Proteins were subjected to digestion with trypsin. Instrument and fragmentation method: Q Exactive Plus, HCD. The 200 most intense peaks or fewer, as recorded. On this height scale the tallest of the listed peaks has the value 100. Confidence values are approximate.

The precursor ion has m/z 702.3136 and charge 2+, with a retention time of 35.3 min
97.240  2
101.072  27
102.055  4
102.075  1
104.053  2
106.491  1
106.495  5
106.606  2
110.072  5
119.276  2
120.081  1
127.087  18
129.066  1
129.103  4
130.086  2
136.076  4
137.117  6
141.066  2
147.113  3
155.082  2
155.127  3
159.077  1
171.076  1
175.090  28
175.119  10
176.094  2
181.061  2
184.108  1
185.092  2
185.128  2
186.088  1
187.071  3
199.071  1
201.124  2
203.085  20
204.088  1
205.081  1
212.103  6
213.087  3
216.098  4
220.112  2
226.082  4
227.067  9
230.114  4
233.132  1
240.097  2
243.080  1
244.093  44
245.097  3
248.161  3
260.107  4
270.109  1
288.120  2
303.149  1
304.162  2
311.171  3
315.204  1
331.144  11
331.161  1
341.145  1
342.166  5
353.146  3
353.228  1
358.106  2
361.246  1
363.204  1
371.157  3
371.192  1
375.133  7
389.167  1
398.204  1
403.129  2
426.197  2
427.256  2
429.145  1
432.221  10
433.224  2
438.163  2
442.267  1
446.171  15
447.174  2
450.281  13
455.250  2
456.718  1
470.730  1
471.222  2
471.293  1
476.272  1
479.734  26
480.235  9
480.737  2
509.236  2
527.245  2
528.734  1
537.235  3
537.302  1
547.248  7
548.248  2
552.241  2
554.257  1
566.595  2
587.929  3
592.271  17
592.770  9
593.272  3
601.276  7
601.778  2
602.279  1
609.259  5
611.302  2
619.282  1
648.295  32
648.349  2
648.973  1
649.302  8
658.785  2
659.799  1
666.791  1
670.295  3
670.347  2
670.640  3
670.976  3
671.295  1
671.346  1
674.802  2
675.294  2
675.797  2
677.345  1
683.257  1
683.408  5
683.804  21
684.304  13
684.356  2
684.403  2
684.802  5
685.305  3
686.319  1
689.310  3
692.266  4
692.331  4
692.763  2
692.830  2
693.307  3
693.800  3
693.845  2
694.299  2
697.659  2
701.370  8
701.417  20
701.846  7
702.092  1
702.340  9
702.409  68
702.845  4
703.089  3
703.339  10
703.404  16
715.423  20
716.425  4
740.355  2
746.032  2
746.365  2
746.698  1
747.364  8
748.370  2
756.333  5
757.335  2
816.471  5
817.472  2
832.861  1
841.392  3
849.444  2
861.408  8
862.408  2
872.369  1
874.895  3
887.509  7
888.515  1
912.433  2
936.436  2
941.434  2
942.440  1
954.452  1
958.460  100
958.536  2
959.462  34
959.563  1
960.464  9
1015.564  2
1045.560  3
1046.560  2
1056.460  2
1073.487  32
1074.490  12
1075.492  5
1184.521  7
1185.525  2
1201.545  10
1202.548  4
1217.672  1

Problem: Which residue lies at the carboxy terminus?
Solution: Arginine, i.e. R.

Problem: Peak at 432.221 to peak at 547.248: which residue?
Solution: The step is 115.027; aspartate (D) has residue mass 115.027 and matches it.

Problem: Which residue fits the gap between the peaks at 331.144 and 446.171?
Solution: Measured gap 115.027 versus residue mass 115.027: a match to aspartate (D).

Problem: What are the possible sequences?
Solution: AMQDPNVTDQER
Assignment confidence: almost certain

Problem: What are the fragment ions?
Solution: 101.072 [imm Q], 102.055 [imm E], 102.075 [imm Q iso1], 104.053 [imm M], 175.090 [a2], 175.119 [y1], 176.094 [a2 iso1], 184.108 [PN-CO internal], 185.092 [DP-CO internal], 201.124 [VT internal], 203.085 [b2], 204.088 [b2 iso1], 212.103 [PN internal], 213.087 [DP internal], 216.098 [QD-CO internal], 244.093 [QD internal], 245.097 [QD internal iso1], 260.107 [MQ internal], 303.149 [a3], 304.162 [y2], 311.171 [PNV internal], 331.144 [b3], 341.145 [QDP internal], 375.133 [MQD internal], 426.197 [DPNV internal], 429.145 [b4-NH3], 432.221 [y3], 433.224 [y3 iso1], 446.171 [b4], 447.174 [b4 iso1], 470.730 [y8-H2O^2], 471.222 [y8-NH3^2], 479.734 [y8^2], 480.235 [y8^2 iso1], 480.737 [y8^2 iso2], 527.245 [PNVTD internal], 528.734 [y9-NH3^2], 547.248 [y4], 548.248 [y4 iso1], 592.271 [y10-H2O^2], 592.770 [y10-H2O^2 iso1], 593.272 [y10-H2O^2 iso2], 601.276 [y10^2], 601.778 [y10^2 iso1], 602.279 [y10^2 iso2], 648.295 [y5], 649.302 [y5 iso1], 666.791 [y11^2], 693.307 [parent-H2O^2], 693.800 [parent-NH3^2], 694.299 [parent-NH3^2 iso1], 747.364 [y6], 748.370 [y6 iso1], 756.333 [b7], 757.335 [b7 iso1], 861.408 [y7], 862.408 [y7 iso1], 941.434 [y8-NH3], 942.440 [y8-NH3 iso1], 958.460 [y8], 959.462 [y8 iso1], 960.464 [y8 iso2], 1056.460 [y9-NH3], 1073.487 [y9], 1074.490 [y9 iso1], 1075.492 [y9 iso2], 1184.521 [y10-NH3], 1185.525 [y10-NH3 iso1], 1201.545 [y10], 1202.548 [y10 iso1]

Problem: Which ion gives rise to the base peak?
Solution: m/z 958.460 is identified as y8, representing the last 8 residues (PNVTDQER), charge 1+.

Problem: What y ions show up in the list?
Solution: y1, y2, y3, y4, y5, y6, y7, y8, y9, y10 and y11.